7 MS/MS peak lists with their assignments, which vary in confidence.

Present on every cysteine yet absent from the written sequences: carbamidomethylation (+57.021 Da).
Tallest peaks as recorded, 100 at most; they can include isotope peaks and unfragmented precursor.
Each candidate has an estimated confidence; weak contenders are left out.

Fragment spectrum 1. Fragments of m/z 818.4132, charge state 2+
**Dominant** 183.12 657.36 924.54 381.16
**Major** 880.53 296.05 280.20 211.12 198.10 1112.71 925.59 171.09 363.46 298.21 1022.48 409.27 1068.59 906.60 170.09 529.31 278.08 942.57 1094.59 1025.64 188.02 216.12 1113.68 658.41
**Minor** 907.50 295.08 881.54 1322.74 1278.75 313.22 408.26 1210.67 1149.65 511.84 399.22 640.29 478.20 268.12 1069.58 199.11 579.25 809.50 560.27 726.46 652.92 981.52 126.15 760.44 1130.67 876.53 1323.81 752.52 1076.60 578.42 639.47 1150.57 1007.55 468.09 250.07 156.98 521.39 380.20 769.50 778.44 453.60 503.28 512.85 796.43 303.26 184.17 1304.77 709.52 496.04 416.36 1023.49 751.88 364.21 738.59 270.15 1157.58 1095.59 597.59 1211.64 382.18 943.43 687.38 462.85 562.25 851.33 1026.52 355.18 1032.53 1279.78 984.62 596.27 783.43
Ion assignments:
657.36	y6
924.54	y9-H3PO4
296.05	b3-NH3
198.10	b2-H2O
1112.71	y11-H3PO4
1022.48	y9
409.27	b4-NH3
1025.64	y10-H3PO4
188.02	a2
216.12	b2
1113.68	y11-H3PO4 M+1
658.41	y6 M+1
295.08	b3-H2O
1322.74	y13-H3PO4
313.22	b3
408.26	b4-H2O
1210.67	y11
511.84	y9²⁺
399.22	y3-NH3
640.29	y6-NH3
809.50	parent-H2O²⁺
560.27	y5
726.46	y7-H3PO4
1076.60	b10
639.47	y6-H2O
503.28	y4
303.26	y2
416.36	y3
1023.49	y9 M+1
1211.64	y11 M+1
562.25	y10²⁺
1026.52	y10-H3PO4 M+1
596.27	b6-H2O
Best match: QSPISTPTS(+79.97)PGSLRK, probability 0.98
Calculated mass: 1634.8029 Da
Bonds covered: 10 of 14

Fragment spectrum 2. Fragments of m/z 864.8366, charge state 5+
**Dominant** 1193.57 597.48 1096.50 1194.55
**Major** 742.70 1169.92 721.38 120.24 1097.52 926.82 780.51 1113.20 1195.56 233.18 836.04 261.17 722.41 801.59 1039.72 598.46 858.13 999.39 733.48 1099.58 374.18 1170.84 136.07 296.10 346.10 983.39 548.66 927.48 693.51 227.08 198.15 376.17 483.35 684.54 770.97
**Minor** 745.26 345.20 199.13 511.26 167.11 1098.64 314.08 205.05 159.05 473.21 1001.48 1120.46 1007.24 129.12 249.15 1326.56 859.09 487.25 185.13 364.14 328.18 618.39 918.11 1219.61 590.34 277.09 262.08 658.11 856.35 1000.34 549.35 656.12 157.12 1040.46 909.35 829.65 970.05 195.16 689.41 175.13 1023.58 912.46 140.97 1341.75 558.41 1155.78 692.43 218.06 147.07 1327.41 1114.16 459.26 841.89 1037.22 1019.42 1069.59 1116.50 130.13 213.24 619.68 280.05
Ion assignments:
1193.57	y10
597.48	y10²⁺
1096.50	y9
1194.55	y10 M+1
742.70	b19³⁺
1169.92	b20²⁺
721.38	y6
120.24	immonium F
1097.52	y9 M+1
926.82	b16²⁺
780.51	b20³⁺
1113.20	b19²⁺
233.18	a2
261.17	b2
722.41	y6 M+1
801.59	b14²⁺
858.13	b15²⁺
999.39	y8
374.18	b3
136.07	immonium Y
483.35	a4
511.26	b4
159.05	immonium W
590.34	y5
1000.34	y8 M+1
157.12	y1-H2O
175.13	y1
1023.58	b9
Best match: IFLHGNNLNSLHQLIHPEFLPSEFGGTLPPYDMGTWAR isolated at M+1, probability 0.95
Calculated mass: 4318.1422 Da
Bonds covered: 15 of 37

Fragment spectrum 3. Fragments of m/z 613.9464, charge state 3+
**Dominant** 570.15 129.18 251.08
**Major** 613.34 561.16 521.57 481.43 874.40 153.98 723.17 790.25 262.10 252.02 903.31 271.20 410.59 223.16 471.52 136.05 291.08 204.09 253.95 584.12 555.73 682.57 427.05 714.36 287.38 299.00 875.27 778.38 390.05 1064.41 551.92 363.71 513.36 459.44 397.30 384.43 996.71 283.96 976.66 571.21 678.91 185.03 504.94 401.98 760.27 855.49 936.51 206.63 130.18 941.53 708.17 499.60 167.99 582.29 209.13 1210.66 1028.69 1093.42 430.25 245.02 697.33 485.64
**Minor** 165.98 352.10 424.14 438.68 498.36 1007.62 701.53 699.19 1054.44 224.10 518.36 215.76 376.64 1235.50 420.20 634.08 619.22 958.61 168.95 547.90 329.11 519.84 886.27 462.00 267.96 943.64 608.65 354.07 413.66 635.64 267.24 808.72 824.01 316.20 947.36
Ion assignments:
570.15	b5 or y11²⁺
129.18	a1 or y1-H2O
903.31	b8
271.20	b2
136.05	b2²⁺
291.08	y3
204.09	y2
760.27	a7
936.51	y9
Best match: RNPSDMSDESDKSVSGK isolated at M+1, probability 0.98
Calculated mass: 1837.8112 Da
Bonds covered: 4 of 16

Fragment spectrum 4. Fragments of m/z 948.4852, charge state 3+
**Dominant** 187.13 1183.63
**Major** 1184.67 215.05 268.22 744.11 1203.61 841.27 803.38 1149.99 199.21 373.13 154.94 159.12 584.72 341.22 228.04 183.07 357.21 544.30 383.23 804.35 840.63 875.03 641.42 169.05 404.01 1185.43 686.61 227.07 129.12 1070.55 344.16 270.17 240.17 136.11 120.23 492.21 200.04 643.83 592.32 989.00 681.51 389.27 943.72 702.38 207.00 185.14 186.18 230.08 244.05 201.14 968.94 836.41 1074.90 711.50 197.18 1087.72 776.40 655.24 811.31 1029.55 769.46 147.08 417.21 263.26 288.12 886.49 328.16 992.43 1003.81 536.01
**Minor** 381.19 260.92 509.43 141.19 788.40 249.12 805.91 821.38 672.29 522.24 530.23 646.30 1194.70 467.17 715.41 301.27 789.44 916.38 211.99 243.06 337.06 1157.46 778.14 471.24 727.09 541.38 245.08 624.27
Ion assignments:
187.13	a2
1183.63	y11 or b10
215.05	b2
803.38	y7
373.13	y3
159.12	immonium W
544.30	y5
129.12	y1-H2O
344.16	b3
120.23	immonium F
592.32	b10²⁺ or y11²⁺
197.18	b2-H2O
1029.55	y9
147.08	y1
672.29	y6
916.38	y8
Best match: TLEPVWKEEASFELPGLLMQGNPEK isolated at M+1, probability 0.99
Calculated mass: 2841.4259 Da
Bonds covered: 9 of 24

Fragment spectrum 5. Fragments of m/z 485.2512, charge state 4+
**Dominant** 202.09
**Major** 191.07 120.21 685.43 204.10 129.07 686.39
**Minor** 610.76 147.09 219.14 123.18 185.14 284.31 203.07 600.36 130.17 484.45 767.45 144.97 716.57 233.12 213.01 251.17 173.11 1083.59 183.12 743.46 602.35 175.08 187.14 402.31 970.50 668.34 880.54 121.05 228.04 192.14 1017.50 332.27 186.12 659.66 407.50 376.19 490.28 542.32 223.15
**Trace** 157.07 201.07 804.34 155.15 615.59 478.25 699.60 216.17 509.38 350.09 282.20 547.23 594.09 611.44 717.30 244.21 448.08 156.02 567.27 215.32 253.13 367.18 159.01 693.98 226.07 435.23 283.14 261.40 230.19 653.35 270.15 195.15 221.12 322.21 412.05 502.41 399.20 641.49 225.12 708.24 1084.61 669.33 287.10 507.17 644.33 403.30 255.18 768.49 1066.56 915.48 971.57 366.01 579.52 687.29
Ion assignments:
191.07	a2
120.21	immonium F
204.10	y2
129.07	y1-H2O
610.76	y11²⁺ or b11-H2O²⁺
147.09	y1
219.14	b2
1083.59	y10
970.50	y9
332.27	b3
376.19	y4
490.28	y5
1084.61	y10 M+1
971.57	y9 M+1
Best match: AFLSSPDHLNRPINGN(+0.98)GK, probability 0.95
Calculated mass: 1936.9755 Da
Bonds covered: 8 of 17

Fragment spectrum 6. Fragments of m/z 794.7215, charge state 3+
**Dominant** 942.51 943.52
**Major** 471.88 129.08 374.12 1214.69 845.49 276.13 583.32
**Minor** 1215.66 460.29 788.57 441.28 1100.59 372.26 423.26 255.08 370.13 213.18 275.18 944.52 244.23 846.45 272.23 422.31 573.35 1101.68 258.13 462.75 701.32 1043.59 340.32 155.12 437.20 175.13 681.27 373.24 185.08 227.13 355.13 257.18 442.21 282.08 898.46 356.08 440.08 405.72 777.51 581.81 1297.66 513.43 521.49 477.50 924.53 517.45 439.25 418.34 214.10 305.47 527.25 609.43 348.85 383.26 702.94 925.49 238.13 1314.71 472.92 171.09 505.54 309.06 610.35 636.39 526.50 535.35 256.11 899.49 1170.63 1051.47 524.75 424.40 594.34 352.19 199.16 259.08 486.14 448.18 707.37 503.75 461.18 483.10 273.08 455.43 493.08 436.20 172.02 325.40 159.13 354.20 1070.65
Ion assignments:
942.51	y9
943.52	y9 M+1
471.88	y9²⁺
129.08	a1
1214.69	y12
845.49	y8
1215.66	y12 M+1
460.29	y4
788.57	y7
441.28	b4-H3PO4
1100.59	y11
372.26	b3
423.26	y8²⁺
244.23	b2
846.45	y8 M+1
272.23	y2
573.35	y5
1101.68	y11 M+1
701.32	y6 or y14²⁺
1043.59	y10
175.13	y1
227.13	b2-NH3
924.53	y9-H2O
609.43	b6-H3PO4
348.85	b7-H3PO4²⁺
636.39	b5
1051.47	b10-H2O
707.37	b6
461.18	y4 M+1
Best match: RSKS(+79.97)PASTSSVNGTPGSQLSTPR, probability 0.80; RSKSPAS(+79.97)TSSVNGTPGSQLSTPR, probability 0.10
The peaks do not settle the modification site.

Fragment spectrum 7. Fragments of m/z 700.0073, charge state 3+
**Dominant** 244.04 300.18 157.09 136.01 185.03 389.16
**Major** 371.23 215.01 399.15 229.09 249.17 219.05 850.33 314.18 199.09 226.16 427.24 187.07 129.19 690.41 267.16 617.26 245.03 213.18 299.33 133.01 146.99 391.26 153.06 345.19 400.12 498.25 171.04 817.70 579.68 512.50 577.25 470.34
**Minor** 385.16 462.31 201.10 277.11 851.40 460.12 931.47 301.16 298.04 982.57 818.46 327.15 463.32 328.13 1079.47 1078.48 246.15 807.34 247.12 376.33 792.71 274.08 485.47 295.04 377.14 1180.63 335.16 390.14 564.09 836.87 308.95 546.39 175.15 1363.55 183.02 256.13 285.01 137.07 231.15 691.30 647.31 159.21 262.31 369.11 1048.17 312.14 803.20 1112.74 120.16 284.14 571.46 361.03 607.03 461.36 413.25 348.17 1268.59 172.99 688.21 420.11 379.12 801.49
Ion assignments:
244.04	y2
300.18	b3
157.09	a2
136.01	immonium Y
185.03	b2
399.15	b4
850.33	y7
690.41	y6
146.99	y1
391.26	y3
498.25	b5
577.25	y5
462.31	y4
851.40	y7 M+1
1078.48	y9
691.30	y6 M+1
120.16	immonium F
Best match: ALDVVLYMDPMCLDAFPK, probability 0.99
Calculated mass: 2096.9985 Da
Bonds covered: 12 of 17

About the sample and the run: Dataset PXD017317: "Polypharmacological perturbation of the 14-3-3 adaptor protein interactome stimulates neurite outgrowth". The origin of the sample is Rattus norvegicus. The digesting enzyme was trypsin. Which instrument? Orbitrap Fusion. Fragments were measured at unit resolution, so match them within 0.5 m/z.